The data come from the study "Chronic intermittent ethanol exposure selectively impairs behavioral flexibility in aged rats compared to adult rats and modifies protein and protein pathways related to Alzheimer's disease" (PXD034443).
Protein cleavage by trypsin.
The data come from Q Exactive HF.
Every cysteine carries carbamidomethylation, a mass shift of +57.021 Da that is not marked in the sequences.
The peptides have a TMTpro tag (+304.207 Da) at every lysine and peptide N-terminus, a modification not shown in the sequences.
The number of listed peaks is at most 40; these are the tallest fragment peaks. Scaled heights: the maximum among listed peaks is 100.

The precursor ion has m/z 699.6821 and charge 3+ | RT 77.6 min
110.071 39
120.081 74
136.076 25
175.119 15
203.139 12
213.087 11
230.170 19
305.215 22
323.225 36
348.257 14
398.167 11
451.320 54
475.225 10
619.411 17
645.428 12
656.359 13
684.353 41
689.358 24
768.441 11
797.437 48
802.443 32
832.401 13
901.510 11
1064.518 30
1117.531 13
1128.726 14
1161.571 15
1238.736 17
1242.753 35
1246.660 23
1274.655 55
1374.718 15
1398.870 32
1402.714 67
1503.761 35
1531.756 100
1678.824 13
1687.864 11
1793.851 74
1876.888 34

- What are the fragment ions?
  203.139 (y2 +AL), 832.401 (y14++), 1064.518 (b6), 1161.571 (b7 +P), 1274.655 (b8 +L), 1402.714 (b9 +Q), 1531.756 (b10 +E), 1678.824 (b11 +F), 1793.851 (b12 +D), 1876.888 (b13-H2O), 1246.660 (a8), 1374.718 (a9), 1503.761 (a10), 120.081 (Imm-F), 305.215 (cleaved tag)

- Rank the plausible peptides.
  EEDRTEPLQEFDTAL
Confidence: near certain, 99%

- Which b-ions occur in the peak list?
  b6, b7, b8, b9, b10, b11 and b12.

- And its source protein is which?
  PH domain leucine-rich repeat-containing protein phosphatase 2 (Phlpp2, D4A254), residues 1345 to 1359.

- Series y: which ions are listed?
  y2 and y14.

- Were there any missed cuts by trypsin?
  Missed cleavages: 1; C-terminal to R4.